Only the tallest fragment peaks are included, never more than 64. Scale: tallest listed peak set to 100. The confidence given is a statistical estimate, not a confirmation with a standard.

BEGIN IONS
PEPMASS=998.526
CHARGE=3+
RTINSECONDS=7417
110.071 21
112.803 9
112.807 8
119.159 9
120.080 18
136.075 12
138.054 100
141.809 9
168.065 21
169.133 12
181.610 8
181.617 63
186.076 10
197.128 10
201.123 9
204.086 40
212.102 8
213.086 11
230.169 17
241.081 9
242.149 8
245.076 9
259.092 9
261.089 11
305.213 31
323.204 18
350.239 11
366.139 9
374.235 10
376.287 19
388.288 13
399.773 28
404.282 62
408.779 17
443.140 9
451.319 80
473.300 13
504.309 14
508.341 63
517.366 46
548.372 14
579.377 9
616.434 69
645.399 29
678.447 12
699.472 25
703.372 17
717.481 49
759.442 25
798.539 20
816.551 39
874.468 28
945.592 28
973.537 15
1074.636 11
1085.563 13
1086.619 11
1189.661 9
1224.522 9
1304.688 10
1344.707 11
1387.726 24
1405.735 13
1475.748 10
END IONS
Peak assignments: y1 451.32, y2 508.34, y3 645.40, y3^2 323.20, y4 759.44, y5 874.47, y6 973.54, y7 1086.62, y9 1344.71, y10 1475.75, b1 404.28, b2 517.37, b3 616.43, b4 717.48, b5 816.55, b6 945.59, b7 1074.64, b8 1189.66, b9 1304.69, b10 1405.74, b4-18 699.47, b5-18 798.54, b10-18 1387.73, a1 376.29, int(VT) 201.12, int(EE-18) 241.08, int(ED) 245.08, int(EE) 259.09, int(ME) 261.09, imm(H) 110.07, whole tag 305.21
Top candidate: [TMTpro]-VLVTVEEDDTIMEELVDNHGK[TMTpro], 0.99
Elemental formula: C117[13C]14H215N27[15N]4O45S; Calculated monoisotopic mass: 2992.5560 Da; Share of listed intensity explained: 59%; Source protein: N-acetylneuraminate-9-phosphate synthase (NANS, Q9NR45); Neutral mass: 2992.556 Da; Order taken from the database: none

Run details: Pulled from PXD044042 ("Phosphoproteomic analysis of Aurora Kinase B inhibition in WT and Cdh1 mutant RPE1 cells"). The sample material stems from Homo sapiens. The protease here was trypsin. The instrument in this experiment was Orbitrap Eclipse; ions were fragmented by HCD.